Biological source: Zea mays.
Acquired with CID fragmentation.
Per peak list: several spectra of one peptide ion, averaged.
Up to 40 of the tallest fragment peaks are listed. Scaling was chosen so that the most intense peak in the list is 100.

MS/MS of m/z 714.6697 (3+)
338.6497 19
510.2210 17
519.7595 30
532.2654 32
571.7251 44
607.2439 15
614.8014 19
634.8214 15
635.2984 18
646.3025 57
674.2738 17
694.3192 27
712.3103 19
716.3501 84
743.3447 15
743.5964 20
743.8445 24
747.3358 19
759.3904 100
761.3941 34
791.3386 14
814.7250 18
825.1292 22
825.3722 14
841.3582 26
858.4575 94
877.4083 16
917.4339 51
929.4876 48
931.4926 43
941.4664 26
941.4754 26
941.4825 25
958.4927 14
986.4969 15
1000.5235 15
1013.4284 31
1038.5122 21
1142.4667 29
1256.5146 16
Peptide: HDVSATTEGDEAAVINVEER (confidence 0.99)
Intensity explained: 47%; Cleavages seen: 10 of 19; Order not fixed by the main ion series: H1-A5, G9-D10, V17-R20
Explained peaks: 532.2654 y4, 646.3025 y5, 759.3904 y6, 858.4575 y7, 929.4876 y8, 1000.5235 y9, 510.2210 b5, 712.3103 b7, 841.3582 b8, 1013.4284 b10, 1142.4667 b11, 571.7251 b11^2, 607.2439 b12^2, 694.3192 b7-18